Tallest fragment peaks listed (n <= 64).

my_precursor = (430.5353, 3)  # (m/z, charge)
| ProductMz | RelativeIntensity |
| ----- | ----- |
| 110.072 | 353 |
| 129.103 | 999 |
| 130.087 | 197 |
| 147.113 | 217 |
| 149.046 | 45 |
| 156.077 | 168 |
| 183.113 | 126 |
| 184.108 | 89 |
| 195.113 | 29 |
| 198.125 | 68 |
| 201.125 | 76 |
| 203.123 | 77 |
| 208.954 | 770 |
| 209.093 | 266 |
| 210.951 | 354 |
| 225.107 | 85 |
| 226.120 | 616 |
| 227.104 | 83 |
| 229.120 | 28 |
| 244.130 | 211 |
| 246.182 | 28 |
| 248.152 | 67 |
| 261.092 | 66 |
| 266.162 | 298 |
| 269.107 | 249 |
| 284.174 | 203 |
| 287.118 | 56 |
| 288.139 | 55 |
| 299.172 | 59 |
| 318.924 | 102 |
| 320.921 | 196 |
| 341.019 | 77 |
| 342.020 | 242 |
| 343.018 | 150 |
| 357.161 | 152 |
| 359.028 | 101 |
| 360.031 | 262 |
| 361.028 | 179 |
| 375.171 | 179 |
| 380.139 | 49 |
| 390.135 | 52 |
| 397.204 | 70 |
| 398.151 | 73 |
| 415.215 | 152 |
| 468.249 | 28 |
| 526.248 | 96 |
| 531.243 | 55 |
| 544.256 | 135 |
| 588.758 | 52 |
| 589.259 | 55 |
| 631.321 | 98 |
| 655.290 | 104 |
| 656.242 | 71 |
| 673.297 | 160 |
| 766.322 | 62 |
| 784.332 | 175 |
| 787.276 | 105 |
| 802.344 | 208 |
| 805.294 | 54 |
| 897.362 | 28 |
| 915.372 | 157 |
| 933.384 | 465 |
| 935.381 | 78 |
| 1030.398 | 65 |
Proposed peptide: IDKMEEEMHK, probability 99%
Formula: C53H88N14O19S2 | Calculated mass: 1288.5792 Da | Mass error: +3.8 ppm | Bond coverage: 9 of 9 | Protein match: Forkhead box protein N4 (FOXN4, Q96NZ1) | Position in protein: 275-284 | Measured neutral mass: 1288.584 Da
What each peak is:
  110.07 imm(H)
  129.10 y1-H2O
  130.09 y1-NH3
  147.11 y1
  201.13 a2
  229.12 b2
  266.16 y2-H2O
  284.17 y2
  375.17 int DKM
  380.14 int EMH-H2O
  390.14 int MEE
  397.20 y3-H2O
  398.15 int EMH
  415.22 y3
  526.25 y4-H2O
  531.24 y8++
  544.26 y4
  588.76 y9++
  589.26 y9++ isotope
  655.29 y5-H2O
  673.30 y5
  784.33 y6-H2O
  802.34 y6
  915.37 y7-H2O
  933.38 y7

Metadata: The sample material stems from Homo sapiens. Proteins were cut into peptides with trypsin. MS2 fragmentation method: HCD.